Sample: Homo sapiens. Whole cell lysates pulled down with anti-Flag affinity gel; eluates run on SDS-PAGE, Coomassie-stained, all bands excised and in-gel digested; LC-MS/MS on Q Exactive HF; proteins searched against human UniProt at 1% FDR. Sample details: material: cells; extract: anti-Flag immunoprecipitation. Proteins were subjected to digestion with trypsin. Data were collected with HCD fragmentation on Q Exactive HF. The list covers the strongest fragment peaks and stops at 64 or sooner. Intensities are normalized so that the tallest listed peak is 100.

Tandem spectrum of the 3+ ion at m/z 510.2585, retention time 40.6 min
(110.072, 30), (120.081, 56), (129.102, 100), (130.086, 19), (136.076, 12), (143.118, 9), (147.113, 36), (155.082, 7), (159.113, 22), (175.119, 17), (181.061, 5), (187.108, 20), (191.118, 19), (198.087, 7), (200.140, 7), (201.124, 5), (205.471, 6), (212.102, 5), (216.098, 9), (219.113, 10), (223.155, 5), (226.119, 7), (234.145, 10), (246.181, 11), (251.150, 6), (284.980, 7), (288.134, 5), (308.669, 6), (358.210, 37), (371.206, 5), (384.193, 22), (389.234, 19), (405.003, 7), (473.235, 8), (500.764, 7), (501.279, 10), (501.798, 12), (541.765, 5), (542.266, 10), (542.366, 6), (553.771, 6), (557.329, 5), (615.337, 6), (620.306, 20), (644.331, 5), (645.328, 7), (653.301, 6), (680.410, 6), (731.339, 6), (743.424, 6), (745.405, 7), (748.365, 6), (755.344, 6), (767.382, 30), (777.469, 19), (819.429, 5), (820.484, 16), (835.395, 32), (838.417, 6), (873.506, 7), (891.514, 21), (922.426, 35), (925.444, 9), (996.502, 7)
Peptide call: FASVQASAPQGNSHK
How sure: 99%
Could also be: none in contention
Elemental formula: C65H101N21O22; Intensity explained: 43%; Cleavages seen: 8 of 14; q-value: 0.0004; Protein's organism: Homo sapiens; Precursor neutral mass: 1527.754 Da; Order not fixed by the main ion series: F1-A2, S3-Q5, P9-Q10, G11-N12, S13-H14
Matched peaks:
mz,ion
110.072,Imm-H
120.081,Imm-F
129.102,y1-H2O
130.086,y1-NH3
147.113,y1
191.118,a2
219.113,b2
288.134,b3-H2O
371.206,y3
384.193,y7++
542.266,y5
553.771,y11-H2O++
653.301,y6-NH3
767.382,y7
838.417,y8
925.444,y9
996.502,y10